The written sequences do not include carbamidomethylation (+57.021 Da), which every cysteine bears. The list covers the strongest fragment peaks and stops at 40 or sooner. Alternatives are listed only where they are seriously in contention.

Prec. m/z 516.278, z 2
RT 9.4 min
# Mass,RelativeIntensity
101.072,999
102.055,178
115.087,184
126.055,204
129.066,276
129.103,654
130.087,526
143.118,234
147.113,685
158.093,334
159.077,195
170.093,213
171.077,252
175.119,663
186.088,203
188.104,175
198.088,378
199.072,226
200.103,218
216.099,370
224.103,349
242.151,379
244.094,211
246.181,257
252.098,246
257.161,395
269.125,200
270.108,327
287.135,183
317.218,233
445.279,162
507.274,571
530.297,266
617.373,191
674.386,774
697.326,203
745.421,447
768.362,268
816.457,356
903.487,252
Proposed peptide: QSAAGTAQAVK - 0.99
Chemical formula: C42H74N14O16
Theoretical neutral mass: 1030.5407 Da
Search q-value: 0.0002
Protein's organism: Chlorella vulgaris
Precursor neutral mass: 1030.541 Da
Order taken from the database: G5-A7
Annotation: 101.072: a1, 129.066: internal-AG, 129.103: y1-H2O, 130.087: y1-NH3, 147.113: y1, 159.077: internal-SA, 188.104: a2, 198.088: b2-H2O, 199.072: b2-NH3, 200.103: internal-AQ, 216.099: b2, 246.181: y2, 269.125: b3-H2O, 270.108: b3-NH3, 287.135: b3, 317.218: y3, 445.279: y4, 507.274: precursor-H2O++, 674.386: y7, 697.326: b8-H2O, 745.421: y8, 768.362: b9-H2O, 816.457: y9, 903.487: y10

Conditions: Sampled organism(s): Chlorella vulgaris. Protease used: trypsin. How were the spectra acquired? On Q Exactive, using HCD.